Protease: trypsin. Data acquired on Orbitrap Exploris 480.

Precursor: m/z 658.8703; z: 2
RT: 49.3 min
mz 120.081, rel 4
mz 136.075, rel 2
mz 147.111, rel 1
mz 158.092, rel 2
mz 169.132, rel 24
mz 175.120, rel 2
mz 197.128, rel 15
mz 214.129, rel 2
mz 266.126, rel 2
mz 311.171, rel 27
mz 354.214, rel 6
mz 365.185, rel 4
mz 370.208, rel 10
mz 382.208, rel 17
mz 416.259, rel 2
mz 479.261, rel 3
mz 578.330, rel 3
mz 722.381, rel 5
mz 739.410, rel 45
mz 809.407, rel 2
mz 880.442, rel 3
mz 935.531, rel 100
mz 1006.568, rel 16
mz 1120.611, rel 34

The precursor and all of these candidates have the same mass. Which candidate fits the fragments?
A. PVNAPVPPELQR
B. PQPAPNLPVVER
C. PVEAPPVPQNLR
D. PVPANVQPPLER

Choice A (PVNAPVPPELQR).

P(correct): 99%
Fragment assignments: y8 at 935.531, y6 at 739.410, y10 at 1120.611, b3 at 311.171, a2 at 169.132, b4 at 382.208, y9 at 1006.568, b2 at 197.128, y6++ at 370.208, a4 at 354.214, y6-NH3 at 722.381, b4-NH3 at 365.185, b6 at 578.330, b5 at 479.261, y3 at 416.259, y1-NH3 at 158.092, y1 at 175.120